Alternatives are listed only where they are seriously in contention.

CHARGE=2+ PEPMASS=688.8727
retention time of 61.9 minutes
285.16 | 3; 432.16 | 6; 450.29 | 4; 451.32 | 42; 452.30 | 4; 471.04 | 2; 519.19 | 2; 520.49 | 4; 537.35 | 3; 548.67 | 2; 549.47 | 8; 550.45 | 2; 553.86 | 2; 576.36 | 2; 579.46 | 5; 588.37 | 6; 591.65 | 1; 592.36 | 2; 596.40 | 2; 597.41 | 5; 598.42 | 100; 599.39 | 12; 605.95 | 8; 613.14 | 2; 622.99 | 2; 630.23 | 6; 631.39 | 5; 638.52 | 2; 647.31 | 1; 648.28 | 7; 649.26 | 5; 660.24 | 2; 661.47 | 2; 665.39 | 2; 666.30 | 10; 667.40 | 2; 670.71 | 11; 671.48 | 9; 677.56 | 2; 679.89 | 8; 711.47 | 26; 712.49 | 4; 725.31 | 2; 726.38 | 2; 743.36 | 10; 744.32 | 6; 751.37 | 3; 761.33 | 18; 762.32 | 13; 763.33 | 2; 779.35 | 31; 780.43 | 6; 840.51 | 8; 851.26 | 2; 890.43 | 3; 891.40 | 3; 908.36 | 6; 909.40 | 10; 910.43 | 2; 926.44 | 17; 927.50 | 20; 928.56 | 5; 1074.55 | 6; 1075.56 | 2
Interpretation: NSTFSEIFK(tmtpro), probability 99%
Modifications: a TMTpro tag on K9; Precursor error: +0.0 ppm; Explained intensity: 73%; Bonds covered: 7 of 8; Measured neutral mass: 1375.731 Da; Order not fixed by the main ion series: N1-S2
Fragment ions: 451.32 y1; 598.42 y2; 711.47 y3; 840.51 y4; 927.50 y5; 1074.55 y6; 588.37 y7²⁺; 450.29 b4; 537.35 b5; 666.30 b6; 779.35 b7; 926.44 b8; 285.16 b3-H2O; 432.16 b4-H2O; 519.19 b5-H2O; 648.28 b6-H2O; 761.33 b7-H2O; 908.36 b8-H2O; 909.40 b8-NH3; 751.37 a7; 679.89 p-H2O²⁺; 452.30 y1 13C; 599.39 y2 13C; 667.40 b6 13C; 712.49 y3 13C; 780.43 b7 13C; 928.56 y5 13C; 1075.56 y6 13C

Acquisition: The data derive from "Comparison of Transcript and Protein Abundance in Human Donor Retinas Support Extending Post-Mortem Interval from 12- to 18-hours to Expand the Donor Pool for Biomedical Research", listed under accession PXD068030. The sample was obtained from Homo sapiens. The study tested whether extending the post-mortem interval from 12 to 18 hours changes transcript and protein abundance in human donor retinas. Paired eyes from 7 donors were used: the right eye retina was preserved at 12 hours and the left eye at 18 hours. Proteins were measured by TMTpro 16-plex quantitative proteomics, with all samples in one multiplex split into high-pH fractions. The sample: material: retina (macular punch inferior to fovea); mixed in multiplex: post-mortem interval 12 h and 18 h, 7 donors; fraction: high pH fraction 23% acetonitrile. The proteins were cleaved with trypsin. These are CID spectra acquired on Orbitrap Eclipse. Fragment masses are of low resolution, good to about 0.5 m/z.